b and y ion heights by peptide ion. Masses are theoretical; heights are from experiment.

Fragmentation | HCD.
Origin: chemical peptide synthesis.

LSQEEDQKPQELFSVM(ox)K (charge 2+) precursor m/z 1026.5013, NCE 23
1094.555 <100> y9
702.294 <53> b6
1350.709 <53> y11
958.448 <47> b8
294.148 <26> y2
480.249 <26> y4
830.353 <21> b7
926.443 <21> y15^2+
1572.754 <21> b13
1758.854 <21> b15
627.317 <16> y5
797.893 <16> y13^2+
862.414 <16> y14^2+
969.959 <16> y16^2+
1222.650 <16> y10
1312.602 <16> b11
1425.686 <16> b12
458.225 <11> b4
587.267 <11> b5
740.401 <11> y6
953.449 <11> b16^2+

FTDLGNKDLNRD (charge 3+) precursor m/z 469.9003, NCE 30
630.813 <100> y11^2+
580.289 <93> y10^2+
522.775 <71> y9^2+
466.233 <44> y8^2+
632.300 <41> y5
517.273 <26> y4
249.123 <17> b2
931.459 <17> y8
760.395 <13> y6
404.189 <11> y3
437.723 <11> y7^2+
364.150 <7> b3
380.701 <6> y6^2+
874.438 <4> y7
290.146 <3> y2
1044.543 <2> y9

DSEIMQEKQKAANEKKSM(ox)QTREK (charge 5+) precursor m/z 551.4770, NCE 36
770.395 <100> y19^3+
203.066 <91> b2
147.113 <70> y1
733.375 <40> y12^2+
576.314 <38> y9^2+
332.109 <34> b3
684.029 <34> y17^3+
697.856 <34> y11^2+
512.266 <32> y8^2+
768.894 <32> y13^2+
641.014 <26> y16^3+
661.363 <26> y5
533.304 <21> y4
640.835 <21> y10^2+
726.715 <21> y18^3+
555.630 <17> y14^3+
448.219 <15> y7^2+
832.941 <13> y14^2+
895.430 <13> y7
896.970 <11> y15^2+
489.252 <9> y12^3+
512.931 <8> y13^3+
432.257 <6> y3

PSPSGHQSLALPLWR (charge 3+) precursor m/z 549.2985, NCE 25
731.402 <100> y13^2+
571.335 <40> y4
185.092 <29> b2
774.918 <24> y14^2+
481.738 <18> b10^2+
755.456 <16> y6
389.678 <10> b8^2+
538.280 <10> b11^2+
684.419 <10> y5
286.171 <9> y4^2+
955.572 <9> y8
346.162 <8> b7^2+
446.220 <8> b9^2+
563.257 <5> b6
868.540 <5> y7
962.469 <4> b10
682.875 <3> y12^2+
342.713 <2> y5^2+
1075.553 <2> b11
1083.631 <2> y9
175.119 <1> y1
474.282 <1> y3
542.319 <1> y9^2+
610.849 <1> y10^2+
639.359 <1> y11^2+

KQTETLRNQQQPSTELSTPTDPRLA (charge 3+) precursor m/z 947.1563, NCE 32
456.293 <100> y4
678.355 <8> b11^2+
769.420 <7> y7
957.500 <6> y9
1355.703 <4> b11
614.326 <3> b10^2+
870.468 <3> y8
885.442 <3> b15^2+
1192.588 <3> b21^2+
257.161 <2> b2
941.984 <2> b16^2+
1070.584 <2> y10
1099.585 <2> b9
1227.644 <2> b10
550.296 <1> b9^2+
820.921 <1> b14^2+
1036.024 <1> b18^2+
1199.627 <1> y11
1292.154 <1> y23^2+
1484.759 <1> y14